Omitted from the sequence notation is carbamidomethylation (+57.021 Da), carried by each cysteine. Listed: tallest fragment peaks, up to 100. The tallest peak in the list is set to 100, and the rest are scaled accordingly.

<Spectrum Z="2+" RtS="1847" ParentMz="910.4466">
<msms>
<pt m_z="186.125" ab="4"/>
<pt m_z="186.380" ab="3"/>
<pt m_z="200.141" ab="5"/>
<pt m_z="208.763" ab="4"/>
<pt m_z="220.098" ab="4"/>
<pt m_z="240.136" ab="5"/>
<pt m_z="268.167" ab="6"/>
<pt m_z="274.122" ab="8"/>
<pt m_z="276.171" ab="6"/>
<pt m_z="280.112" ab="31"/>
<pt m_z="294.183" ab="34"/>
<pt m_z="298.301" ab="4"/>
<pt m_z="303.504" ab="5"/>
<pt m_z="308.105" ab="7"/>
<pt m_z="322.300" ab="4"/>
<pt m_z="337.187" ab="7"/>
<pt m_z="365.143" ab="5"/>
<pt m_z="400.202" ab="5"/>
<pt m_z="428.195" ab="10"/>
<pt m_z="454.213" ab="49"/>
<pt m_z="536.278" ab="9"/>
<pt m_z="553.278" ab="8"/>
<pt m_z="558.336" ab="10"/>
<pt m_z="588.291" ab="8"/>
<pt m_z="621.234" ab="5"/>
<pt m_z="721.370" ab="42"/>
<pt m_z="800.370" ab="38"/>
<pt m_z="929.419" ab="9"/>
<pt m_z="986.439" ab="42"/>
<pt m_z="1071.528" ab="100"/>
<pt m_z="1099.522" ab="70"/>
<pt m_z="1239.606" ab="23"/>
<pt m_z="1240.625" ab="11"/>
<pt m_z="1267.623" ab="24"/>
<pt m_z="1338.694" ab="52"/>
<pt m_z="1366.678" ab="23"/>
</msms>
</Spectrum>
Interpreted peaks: int. GIP 268.167, b2 274.122, y2-H2O 276.171, int. CF-CO 280.112, y2 294.183, int. CF 308.105, int. PAVC 428.195, y3 454.213, y4 553.278, b5 588.291, y6 721.370, b7 800.370, b8 929.419, b9 986.439, a10 1071.528, b10 1099.522, b12 1267.623, b13 1366.678
First choice: ICTGRPDEGIPAVCFK (secure)
Precursor error: +1.6 ppm; Precursor neutral mass: 1818.879 Da; Specificity: one end was not made by the enzyme; Order taken from the database: I1-C2, T3-R5, P6-D7, P11-A12, F15-K16

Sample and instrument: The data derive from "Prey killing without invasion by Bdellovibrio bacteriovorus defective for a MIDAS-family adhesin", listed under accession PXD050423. Proteomics of empty E. coli prey bdelloplasts left after predation by a Bdellovibrio bacteriovorus mutant lacking the MIDAS adhesin gene bd0875. The aim was to show that predator proteins secreted during failed invasion remain in the dead prey. A single enriched sample was analysed. The proteins underwent trypsin digestion. The fragmentation method was HCD, and the measurements were made on Q Exactive.